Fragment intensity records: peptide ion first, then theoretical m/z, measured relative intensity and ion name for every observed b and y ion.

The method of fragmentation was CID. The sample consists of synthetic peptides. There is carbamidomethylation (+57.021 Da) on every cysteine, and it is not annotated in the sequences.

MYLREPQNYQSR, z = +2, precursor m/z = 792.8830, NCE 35
262.15	2	y2
295.11	6	b2
390.21	3	y3
395.70	1	b6 2+
398.19	1	y6 2+
408.20	3	b3
446.72	1	y7 2+
459.73	1	b7 2+
511.24	1	y8 2+
553.27	6	y4
564.30	19	b4
589.29	5	y9 2+
598.28	3	b9 2+
645.83	6	y10 2+
662.31	1	b10 2+
667.32	7	y5
693.34	32	b5
705.83	1	b11 2+
727.36	3	y11 2+
795.37	1	y6
892.43	100	y7
918.45	10	b7
1021.47	32	y8
1032.49	13	b8
1177.57	1	y9
1195.56	10	b9
1290.65	1	y10
1323.61	9	b10
1410.65	7	b11
1453.72	1	y11

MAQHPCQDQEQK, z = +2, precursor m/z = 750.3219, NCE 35
275.17	5	y2
331.14	4	b3
404.21	1	y3
468.20	30	y7 2+
468.20	30	b4
516.72	12	y8 2+
532.27	14	y4
585.25	26	y9 2+
613.24	8	b10 2+
647.30	1	y5
649.28	11	y10 2+
684.80	8	y11 2+
775.36	2	y6
853.34	3	b7
935.39	10	y7
968.37	30	b8
1032.44	100	y8
1096.43	5	b9
1169.50	10	y9
1225.47	12	b10
1297.56	1	y10
1353.53	4	b11

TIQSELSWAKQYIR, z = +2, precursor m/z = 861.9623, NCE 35
288.20	4	y2
343.20	5	b3
430.23	2	b4
451.27	22	y3
482.77	3	y7 2+
526.29	6	y8 2+
559.27	4	b5
572.80	1	b10 2+
579.32	47	y4
582.83	4	y9 2+
647.35	5	y10 2+
672.36	4	b6
690.87	16	y11 2+
707.42	49	y5
718.36	2	b12 2+
754.90	70	y12 2+
759.39	4	b7
778.46	67	y6
811.44	10	y13 2+
945.47	2	b8
964.54	58	y7
1016.50	8	b9
1051.57	100	y8
1144.60	1	b10
1164.65	58	y9
1272.66	9	b11
1293.69	13	y10
1380.73	33	y11
1435.72	4	b12
1508.79	10	y12
1548.81	7	b13

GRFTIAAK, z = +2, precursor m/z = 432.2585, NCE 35
147.11	10	y1
201.64	1	y4 2+
214.13	2	b2
218.15	10	y2
252.16	1	y5 2+
288.17	37	b5 2+
289.19	7	y3
323.69	5	b6 2+
325.70	8	y6 2+
359.21	2	b7 2+
361.20	1	b3
402.27	3	y4
462.25	4	b4
503.32	2	y5
575.33	8	b5
646.37	100	b6
650.39	14	y6
717.40	62	b7

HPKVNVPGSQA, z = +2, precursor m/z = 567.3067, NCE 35
218.11	3	y2
235.12	11	b2
305.15	2	y3
338.20	1	b6 2+
362.17	1	y4
363.21	1	b3
386.73	1	b7 2+
415.24	1	b8 2+
450.25	3	y9 2+
458.75	4	b9 2+
459.22	81	y5
462.28	1	b4
498.78	28	y10 2+
522.78	52	b10 2+
558.29	100	y6
576.33	1	b5
672.33	1	y7
675.39	53	b6
771.40	1	y8
772.45	2	b7
829.47	2	b8
899.49	11	y9
916.50	6	b9
996.55	12	y10

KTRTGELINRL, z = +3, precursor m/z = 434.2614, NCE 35
132.10	1	y1
193.63	1	b3 2+
230.15	1	b2
244.15	1	b4 2+
258.17	4	y4 2+
272.66	1	b5 2+
288.20	1	y2
314.71	6	y5 2+
337.19	3	b6 2+
379.23	1	y6 2+
386.25	5	b3
393.73	7	b7 2+
402.25	25	y3
450.27	4	b8 2+
458.27	1	y8 2+
487.30	1	b4
507.29	1	b9 2+
515.33	21	y4
536.32	5	y9 2+
544.32	1	b5
586.84	100	y10 2+
628.41	7	y5
673.36	1	b6
757.46	1	y6
786.45	1	b7
814.48	1	y7
915.53	1	y8

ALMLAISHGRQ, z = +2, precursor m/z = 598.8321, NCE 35
185.13	4	b2
292.65	2	y5 2+
303.18	4	y2
316.17	29	b3
349.19	4	y6 2+
360.20	28	y3
384.71	11	y7 2+
419.24	1	b8 2+
429.25	13	b4
441.25	23	y8 2+
447.75	1	b9 2+
497.26	46	y4
500.29	42	b5
506.77	67	y9 2+
525.80	71	b10 2+
563.31	12	y10 2+
584.29	100	y5
613.37	8	b6
697.37	71	y6
700.41	6	b7
768.41	77	y7
837.47	7	b8
881.50	22	y8
894.49	4	b9
1012.54	9	y9
1050.59	9	b10
1125.62	1	y10

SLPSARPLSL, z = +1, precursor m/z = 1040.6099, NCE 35
298.18	4	b3
332.22	1	y3
385.21	1	b4
429.27	16	y4
456.25	4	b5
585.37	7	y5
612.35	100	b6
656.41	13	y6
709.40	2	b7
743.44	2	y7
822.48	20	b8
840.49	32	y8
909.52	53	b9
953.58	5	y9

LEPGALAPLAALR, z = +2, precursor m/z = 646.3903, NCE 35
243.13	1	b2
288.20	1	y2
320.71	1	y6 2+
340.19	1	b3
356.23	1	y7 2+
359.24	1	y3
397.21	1	b4
430.28	1	y4
448.29	1	y9 2+
468.25	2	b5
476.80	1	y10 2+
525.33	100	y11 2+
543.36	1	y5
581.33	4	b6
640.41	5	y6
652.37	1	b7
711.45	5	y7
749.42	1	b8
824.54	3	y8
862.50	1	b9
895.57	1	y9
933.54	1	b10
952.59	1	y10
1004.58	1	b11
1049.65	4	y11
1117.66	1	b12

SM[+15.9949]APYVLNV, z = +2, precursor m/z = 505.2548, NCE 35
232.13	29	y2
235.07	2	b2
306.11	5	b3
345.21	58	y3
403.16	2	b4
444.28	15	y4
566.23	13	b5
607.34	1	y5
665.30	100	b6
704.40	5	y6
775.43	3	y7
778.38	65	b7
892.42	45	b8

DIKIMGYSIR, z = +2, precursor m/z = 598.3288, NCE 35
175.12	2	y1
229.12	1	b2
288.20	3	y2
298.16	1	y5 2+
301.17	1	b5 2+
357.21	7	b3
375.24	6	y3
411.21	1	b7 2+
420.23	1	y7 2+
454.73	4	b8 2+
470.30	31	b4
484.27	97	y8 2+
511.27	3	b9 2+
538.30	6	y4
540.82	100	y9 2+
595.32	1	y5
601.34	1	b5
658.36	2	b6
726.36	79	y6
821.42	2	b7
839.44	65	y7
908.45	1	b8
967.54	7	y8
1021.54	3	b9
1080.62	1	y9

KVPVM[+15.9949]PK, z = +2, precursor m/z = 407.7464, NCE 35
147.11	4	y1
228.17	22	b2
244.17	4	y2
245.64	2	y4 2+
286.17	2	b5 2+
294.16	5	y5 2+
325.22	2	b3
391.20	14	y3
424.29	4	b4
571.33	4	b5
587.32	100	y5
668.38	3	b6
686.39	21	y6

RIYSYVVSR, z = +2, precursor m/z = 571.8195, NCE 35
175.12	35	y1
260.65	1	b4 2+
262.15	8	y2
270.19	4	b2
342.18	1	b5 2+
361.22	8	y3
391.71	2	b6 2+
433.26	6	b3
437.23	1	y7 2+
441.25	3	b7 2+
460.29	11	y4
484.76	4	b8 2+
493.77	1	y8 2+
520.29	10	b4
623.35	16	y5
683.35	37	b5
710.38	28	y6
782.42	90	b6
873.45	85	y7
881.49	85	b7
968.52	70	b8
986.53	100	y8